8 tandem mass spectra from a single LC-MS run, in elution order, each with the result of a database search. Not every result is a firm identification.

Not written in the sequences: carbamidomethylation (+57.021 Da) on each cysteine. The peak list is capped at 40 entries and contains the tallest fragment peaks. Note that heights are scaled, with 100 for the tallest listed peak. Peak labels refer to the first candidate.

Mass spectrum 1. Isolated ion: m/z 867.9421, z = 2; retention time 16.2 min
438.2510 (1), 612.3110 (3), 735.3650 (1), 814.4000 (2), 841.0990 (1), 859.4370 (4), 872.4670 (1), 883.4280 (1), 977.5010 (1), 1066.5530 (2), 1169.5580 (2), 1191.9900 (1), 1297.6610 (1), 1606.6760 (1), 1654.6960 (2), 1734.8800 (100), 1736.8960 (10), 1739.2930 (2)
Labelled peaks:
438.2510 → y4
612.3110 → y6
735.3650 → b6
859.4370 → p-NH3++
872.4670 → y8
1297.6610 → b11
1734.8800 → p
First choice: DKSKEFQLFSSPHGK [fairly confident]

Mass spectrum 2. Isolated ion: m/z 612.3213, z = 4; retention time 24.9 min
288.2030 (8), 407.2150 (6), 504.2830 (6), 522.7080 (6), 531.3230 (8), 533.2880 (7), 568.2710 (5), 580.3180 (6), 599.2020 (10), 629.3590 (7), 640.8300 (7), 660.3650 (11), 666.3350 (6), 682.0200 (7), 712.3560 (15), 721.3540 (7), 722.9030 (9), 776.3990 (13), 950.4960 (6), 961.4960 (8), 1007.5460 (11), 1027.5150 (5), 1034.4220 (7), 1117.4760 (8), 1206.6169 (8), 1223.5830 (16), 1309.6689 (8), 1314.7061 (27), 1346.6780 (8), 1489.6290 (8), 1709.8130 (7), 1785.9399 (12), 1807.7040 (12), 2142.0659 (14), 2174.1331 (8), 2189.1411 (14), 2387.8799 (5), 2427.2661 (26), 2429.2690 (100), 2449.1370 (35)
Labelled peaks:
288.2030 → y2
504.2830 → y8++
531.3230 → y4
629.3590 → y10++
660.3650 → y5
682.0200 → b19+++
1007.5460 → y8
1314.7061 → y11
1785.9399 → y16
2142.0659 → b20-NH3
First choice: QKLGPHAGDVEGHLSFLEKDLR [fairly confident]

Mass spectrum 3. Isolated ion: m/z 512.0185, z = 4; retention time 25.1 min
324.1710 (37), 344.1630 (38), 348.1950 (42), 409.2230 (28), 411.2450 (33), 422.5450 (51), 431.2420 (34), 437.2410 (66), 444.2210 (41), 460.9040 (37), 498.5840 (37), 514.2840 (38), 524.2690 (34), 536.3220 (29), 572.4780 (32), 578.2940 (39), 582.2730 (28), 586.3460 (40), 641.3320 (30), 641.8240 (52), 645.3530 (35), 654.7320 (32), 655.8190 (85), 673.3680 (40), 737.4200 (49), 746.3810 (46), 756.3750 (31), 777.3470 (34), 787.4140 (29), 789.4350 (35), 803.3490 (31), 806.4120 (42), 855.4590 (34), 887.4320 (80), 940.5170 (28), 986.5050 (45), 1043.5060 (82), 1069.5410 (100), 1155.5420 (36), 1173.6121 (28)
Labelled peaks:
437.2410 → y7++
444.2210 → b9++
645.3530 → y18+++
746.3810 → b15-H2O++
855.4590 → y7-H2O
887.4320 → b9
986.5050 → b10
1155.5420 → b12-NH3
First choice: (-17.03)-QKLGPHAGDVEGHLSFLEK [tentative]

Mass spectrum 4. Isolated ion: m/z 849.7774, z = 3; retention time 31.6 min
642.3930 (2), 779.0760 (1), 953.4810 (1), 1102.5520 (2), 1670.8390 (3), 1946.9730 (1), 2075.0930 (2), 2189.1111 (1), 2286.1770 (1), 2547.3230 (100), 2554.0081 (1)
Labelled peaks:
642.3930 → y6
953.4810 → b16++
1102.5520 → y19++
1946.9730 → y17
2075.0930 → y18
2286.1770 → b20
2547.3230 → p
First choice: VLMEKEFPGFLENQKDPLAVDK [tentative]

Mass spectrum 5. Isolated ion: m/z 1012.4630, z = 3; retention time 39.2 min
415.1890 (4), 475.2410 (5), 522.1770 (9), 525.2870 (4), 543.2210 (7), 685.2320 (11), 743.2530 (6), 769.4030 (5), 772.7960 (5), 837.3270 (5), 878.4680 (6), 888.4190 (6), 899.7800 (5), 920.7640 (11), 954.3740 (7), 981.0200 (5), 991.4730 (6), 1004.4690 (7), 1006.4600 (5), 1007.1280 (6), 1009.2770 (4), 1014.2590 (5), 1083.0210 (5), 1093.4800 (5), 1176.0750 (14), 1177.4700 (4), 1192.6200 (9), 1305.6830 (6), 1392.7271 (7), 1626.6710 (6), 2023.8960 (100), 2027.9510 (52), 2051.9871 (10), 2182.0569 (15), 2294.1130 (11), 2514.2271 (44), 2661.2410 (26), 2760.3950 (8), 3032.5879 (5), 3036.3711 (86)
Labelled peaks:
475.2410 → y3
522.1770 → b4
685.2320 → b5
837.3270 → b7-H2O
1006.4600 → p-H2O+++
1176.0750 → y21++
1192.6200 → y10
1305.6830 → y11
1392.7271 → y12
2051.9871 → y18
2294.1130 → y20
2514.2271 → y22
2661.2410 → y23
First choice: CDVM(+15.99)YGIEDTQDTVSLTVDGVVFHYR [fairly confident]

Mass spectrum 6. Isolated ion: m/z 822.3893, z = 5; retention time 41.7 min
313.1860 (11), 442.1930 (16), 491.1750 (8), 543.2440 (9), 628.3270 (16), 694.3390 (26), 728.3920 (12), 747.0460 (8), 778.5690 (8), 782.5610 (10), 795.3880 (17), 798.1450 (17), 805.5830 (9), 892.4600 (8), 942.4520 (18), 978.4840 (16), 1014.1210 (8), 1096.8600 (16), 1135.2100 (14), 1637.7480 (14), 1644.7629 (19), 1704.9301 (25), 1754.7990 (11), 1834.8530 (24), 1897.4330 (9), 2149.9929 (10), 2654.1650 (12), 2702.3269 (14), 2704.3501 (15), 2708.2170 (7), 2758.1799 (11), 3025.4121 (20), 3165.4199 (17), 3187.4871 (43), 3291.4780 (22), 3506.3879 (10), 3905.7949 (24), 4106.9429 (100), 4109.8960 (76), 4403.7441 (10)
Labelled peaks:
313.1860 → internal-PSK
442.1930 → b4
543.2440 → b5
694.3390 → y6
795.3880 → y7
942.4520 → y8
2654.1650 → b22
2702.3269 → y24
3025.4121 → y26
3905.7949 → y33-H2O
First choice: SPQETYDVYCYVDHLDGDVFHLTVPSKFTFEEAAK [tentative]

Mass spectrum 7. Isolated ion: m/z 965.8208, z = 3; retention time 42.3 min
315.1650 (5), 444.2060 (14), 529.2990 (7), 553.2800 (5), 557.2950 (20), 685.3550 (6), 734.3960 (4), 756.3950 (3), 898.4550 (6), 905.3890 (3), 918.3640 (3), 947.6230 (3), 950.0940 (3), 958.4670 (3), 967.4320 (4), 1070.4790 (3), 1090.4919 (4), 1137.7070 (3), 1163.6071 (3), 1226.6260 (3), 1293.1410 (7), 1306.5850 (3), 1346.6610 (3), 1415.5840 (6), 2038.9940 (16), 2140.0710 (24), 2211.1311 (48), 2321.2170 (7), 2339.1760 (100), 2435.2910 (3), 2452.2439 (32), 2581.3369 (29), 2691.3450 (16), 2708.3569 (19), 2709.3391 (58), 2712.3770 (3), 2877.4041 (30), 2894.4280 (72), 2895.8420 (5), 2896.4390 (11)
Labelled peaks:
315.1650 → b3
444.2060 → b4
529.2990 → a5
557.2950 → b5
685.3550 → b6
756.3950 → b7
1226.6260 → y20++
1346.6610 → y22-NH3++
2038.9940 → y16
2140.0710 → y17
2211.1311 → y18
2339.1760 → y19
2452.2439 → y20
2581.3369 → y21
2691.3450 → y22-H2O
2709.3391 → y22
First choice: SVQEIQATFFYFTPNKTEDTIFLR [fairly confident]

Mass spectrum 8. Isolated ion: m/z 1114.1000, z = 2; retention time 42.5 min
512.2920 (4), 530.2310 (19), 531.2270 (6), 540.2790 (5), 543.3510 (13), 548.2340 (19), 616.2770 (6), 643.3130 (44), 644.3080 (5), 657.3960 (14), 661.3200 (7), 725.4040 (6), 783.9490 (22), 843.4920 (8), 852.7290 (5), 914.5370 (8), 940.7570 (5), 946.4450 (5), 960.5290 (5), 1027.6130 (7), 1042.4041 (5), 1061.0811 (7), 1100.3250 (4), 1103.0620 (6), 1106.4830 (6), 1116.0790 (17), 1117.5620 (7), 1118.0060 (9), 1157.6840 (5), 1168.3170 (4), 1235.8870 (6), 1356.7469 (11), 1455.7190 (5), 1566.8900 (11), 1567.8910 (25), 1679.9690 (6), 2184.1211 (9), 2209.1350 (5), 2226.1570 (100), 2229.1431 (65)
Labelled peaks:
530.2310 → b5-H2O
540.2790 → internal-PLSNQ
543.3510 → y5
548.2340 → b5
643.3130 → b6-H2O
657.3960 → y6
661.3200 → b6
783.9490 → y15++
843.4920 → y8
914.5370 → y9
1027.6130 → y10
1356.7469 → y13
1566.8900 → y15
1679.9690 → y16
First choice: (-17.03)-QSTFTLPLSNQLASVNPSLVK [fairly confident]

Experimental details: Sampled organism(s): Homo sapiens. Leaflet tissue homogenised in T-PER with protease inhibitors, acetone precipitation, urea, DTT/iodoacetamide, trypsin digestion, C18 ZipTip desalting; nanoUHPLC C18 (Bruker Fifteen column), timsTOF Pro DDA-PASEF, positive mode. The proteins were cleaved with trypsin.